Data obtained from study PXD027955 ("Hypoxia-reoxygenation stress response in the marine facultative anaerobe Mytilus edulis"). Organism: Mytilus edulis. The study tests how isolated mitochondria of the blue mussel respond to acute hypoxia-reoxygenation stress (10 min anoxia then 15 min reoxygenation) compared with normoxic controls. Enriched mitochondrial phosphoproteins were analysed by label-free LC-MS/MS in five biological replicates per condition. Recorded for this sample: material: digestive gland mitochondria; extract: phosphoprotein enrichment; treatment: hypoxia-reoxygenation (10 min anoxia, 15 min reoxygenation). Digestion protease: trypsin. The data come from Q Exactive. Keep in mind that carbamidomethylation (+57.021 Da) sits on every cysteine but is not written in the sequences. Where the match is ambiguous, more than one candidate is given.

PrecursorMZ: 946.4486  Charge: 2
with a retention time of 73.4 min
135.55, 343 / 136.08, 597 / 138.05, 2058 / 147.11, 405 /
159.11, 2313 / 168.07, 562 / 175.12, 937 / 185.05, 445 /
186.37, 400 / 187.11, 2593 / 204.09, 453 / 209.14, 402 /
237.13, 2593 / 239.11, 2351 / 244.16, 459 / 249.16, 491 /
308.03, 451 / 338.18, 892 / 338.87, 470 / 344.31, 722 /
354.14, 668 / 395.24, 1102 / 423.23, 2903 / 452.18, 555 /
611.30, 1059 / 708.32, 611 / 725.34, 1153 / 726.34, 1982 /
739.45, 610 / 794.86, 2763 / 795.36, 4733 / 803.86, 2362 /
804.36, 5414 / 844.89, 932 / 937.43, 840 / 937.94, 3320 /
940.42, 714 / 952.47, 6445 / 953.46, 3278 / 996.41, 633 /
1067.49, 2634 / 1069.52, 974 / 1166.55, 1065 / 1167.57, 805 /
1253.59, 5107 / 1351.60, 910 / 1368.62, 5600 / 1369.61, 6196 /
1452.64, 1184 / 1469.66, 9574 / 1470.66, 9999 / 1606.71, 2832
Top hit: SVVHTDSVDNINCLYR 0.99
Mods: only the fixed ones | Monoisotopic mass: 1890.8894 Da | Share of listed intensity explained: 83% | Backbone bonds with an ion: 12 of 15 | Observed mass: 1890.883 Da
What each peak is: 136.08 imm. Y, 159.11 a2, 175.12 y1, 187.11 b2, 209.14 internal VH-CO, 237.13 internal VH, 239.11 internal HT, 338.18 y2, 354.14 internal HTD, 395.24 a4, 423.23 b4, 611.30 y4, 708.32 b7-H2O, 725.34 y5, 726.34 b7, 794.86 y13-H2O²⁺, 795.36 y13-NH3²⁺, 803.86 y13²⁺, 844.89 y14-NH3²⁺, 937.43 prec-H2O²⁺, 937.94 prec-NH3²⁺, 940.42 b9, 952.47 y7, 1067.49 y8, 1166.55 y9, 1167.57 b11, 1253.59 y10, 1351.60 y11-NH3, 1368.62 y11, 1369.61 y11+i, 1452.64 y12-NH3, 1469.66 y12, 1470.66 y12+i, 1606.71 y13